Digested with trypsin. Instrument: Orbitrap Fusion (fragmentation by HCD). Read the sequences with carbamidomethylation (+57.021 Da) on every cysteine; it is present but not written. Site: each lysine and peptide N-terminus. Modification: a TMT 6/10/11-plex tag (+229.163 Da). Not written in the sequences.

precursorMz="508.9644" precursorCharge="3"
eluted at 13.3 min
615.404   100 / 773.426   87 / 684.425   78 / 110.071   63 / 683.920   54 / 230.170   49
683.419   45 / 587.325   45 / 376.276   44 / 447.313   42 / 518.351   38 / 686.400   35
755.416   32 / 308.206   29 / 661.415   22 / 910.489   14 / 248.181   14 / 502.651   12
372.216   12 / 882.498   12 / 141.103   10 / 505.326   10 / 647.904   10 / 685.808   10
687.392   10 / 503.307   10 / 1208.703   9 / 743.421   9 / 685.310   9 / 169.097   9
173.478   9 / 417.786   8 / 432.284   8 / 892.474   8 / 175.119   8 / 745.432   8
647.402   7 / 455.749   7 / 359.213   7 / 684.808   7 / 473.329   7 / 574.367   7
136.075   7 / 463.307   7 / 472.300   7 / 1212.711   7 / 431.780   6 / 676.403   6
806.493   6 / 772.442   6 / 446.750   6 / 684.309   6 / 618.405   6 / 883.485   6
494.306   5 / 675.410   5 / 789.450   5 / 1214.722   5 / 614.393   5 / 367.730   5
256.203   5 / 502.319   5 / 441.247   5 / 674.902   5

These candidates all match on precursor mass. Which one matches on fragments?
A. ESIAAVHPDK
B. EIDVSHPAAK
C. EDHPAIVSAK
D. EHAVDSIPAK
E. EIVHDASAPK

B

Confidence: 99%
Peak identities: 110.071 = immonium H | 141.103 = PA-CO internal | 169.097 = PA internal | 230.170 = cleaved tag | 308.206 = y4 2+ | 359.213 = b1 | 376.276 = y1 | 447.313 = y2 | 455.749 = b6 2+ | 472.300 = b2 | 518.351 = y3 | 587.325 = b3 | 615.404 = y4 | 686.400 = b4 | 745.432 = a5 | 755.416 = b5-H2O | 773.426 = b5 | 892.474 = b6-H2O | 910.489 = b6